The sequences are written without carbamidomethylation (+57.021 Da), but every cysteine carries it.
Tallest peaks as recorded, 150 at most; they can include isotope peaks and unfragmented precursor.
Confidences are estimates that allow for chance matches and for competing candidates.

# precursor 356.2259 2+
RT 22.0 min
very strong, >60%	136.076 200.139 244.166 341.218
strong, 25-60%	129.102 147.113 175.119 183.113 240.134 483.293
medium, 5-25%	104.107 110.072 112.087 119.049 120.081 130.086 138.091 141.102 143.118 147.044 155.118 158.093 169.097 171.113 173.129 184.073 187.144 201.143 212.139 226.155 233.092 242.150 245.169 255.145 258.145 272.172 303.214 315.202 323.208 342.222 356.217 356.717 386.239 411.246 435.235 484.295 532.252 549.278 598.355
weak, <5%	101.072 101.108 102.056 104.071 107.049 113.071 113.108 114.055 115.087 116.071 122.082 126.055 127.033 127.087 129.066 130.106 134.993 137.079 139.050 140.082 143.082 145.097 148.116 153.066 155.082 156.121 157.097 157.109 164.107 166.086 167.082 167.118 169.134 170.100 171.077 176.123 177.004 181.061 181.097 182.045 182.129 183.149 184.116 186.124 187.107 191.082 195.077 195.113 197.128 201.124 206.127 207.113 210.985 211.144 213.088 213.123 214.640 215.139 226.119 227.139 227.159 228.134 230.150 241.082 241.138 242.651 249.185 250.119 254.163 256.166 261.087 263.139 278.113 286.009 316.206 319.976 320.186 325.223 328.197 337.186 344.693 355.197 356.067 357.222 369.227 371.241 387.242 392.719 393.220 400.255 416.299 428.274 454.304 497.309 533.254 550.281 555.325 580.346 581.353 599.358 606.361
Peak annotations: y1 = 147.113 | y2 = 244.166 | y3 = 341.218 | y4 = 454.304 | y5^2 = 256.166 | y6 = 598.355 | b2 = 201.124 | b3 = 258.145 | y1-18 = 129.102 | y1-17 = 130.086 | y2-18 = 226.155 | y2-17 = 227.139 | y3-18 = 323.208 | y6-18 = 580.346 | b2-18 = 183.113 | b3-18 = 240.134 | a2 = 173.129 | a3 = 230.150 | internal SGIP = 355.197 | imm K = 101.108 | y1-18 iso1 = 130.106 | y1 iso1 = 148.116 | b2-18 iso1 = 184.116 | y2-18 iso1 = 227.159 | b3-18 iso1 = 241.138 | y2 iso1 = 245.169 | y3 iso1 = 342.222 | y6 iso1 = 599.358
Best match: LSGIPPK, 0.65; or LGSIPPK, 0.20; or something else, 0.15

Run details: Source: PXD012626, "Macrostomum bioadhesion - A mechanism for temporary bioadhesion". Sample: Macrostomum lignano. Conditions of this sample: strain: DV1. Digestion protease: trypsin. Instrument = Q Exactive; fragmentation = HCD.